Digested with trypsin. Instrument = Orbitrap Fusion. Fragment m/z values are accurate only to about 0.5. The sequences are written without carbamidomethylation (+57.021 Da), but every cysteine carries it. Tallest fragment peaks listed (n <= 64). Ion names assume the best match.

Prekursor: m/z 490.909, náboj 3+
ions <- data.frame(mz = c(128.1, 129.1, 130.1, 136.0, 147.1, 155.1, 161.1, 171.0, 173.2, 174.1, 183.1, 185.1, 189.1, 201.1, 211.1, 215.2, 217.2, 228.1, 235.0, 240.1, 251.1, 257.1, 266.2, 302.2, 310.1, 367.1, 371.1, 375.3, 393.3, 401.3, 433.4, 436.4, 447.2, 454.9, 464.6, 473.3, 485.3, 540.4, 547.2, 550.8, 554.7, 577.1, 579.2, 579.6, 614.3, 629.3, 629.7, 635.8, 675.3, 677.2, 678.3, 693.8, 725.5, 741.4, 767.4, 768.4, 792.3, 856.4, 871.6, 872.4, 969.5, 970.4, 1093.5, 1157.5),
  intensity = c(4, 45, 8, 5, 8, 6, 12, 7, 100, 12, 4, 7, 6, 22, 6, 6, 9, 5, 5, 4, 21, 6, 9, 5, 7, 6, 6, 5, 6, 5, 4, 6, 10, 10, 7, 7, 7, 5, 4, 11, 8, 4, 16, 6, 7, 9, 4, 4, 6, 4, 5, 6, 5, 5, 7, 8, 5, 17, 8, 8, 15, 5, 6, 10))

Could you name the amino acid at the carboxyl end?
Y, tyrosine.

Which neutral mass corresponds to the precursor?
1469.705 Da = 3 × (m/z − 1.00728).

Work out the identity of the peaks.
173.2 a2
183.1 b2-H2O
201.1 b2
447.2 y3
550.8 y8²⁺
579.2 y9²⁺
635.8 y10²⁺
741.4 y5
856.4 y6
969.5 y7
970.4 y7+i
1157.5 y9

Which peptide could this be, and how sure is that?
1. SIIGMIDM(+15.99)FHKY (prob. 0.99)

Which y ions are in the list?
y3, y5, y6, y7, y8, y9 and y10.

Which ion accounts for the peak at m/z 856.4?
m/z 856.4 is due to y6, that is, the last 6 residues (DMFHKY), charge 1+.

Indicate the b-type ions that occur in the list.
b2.

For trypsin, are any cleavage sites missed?
The enzyme failed to cut after K11, giving a count of 1.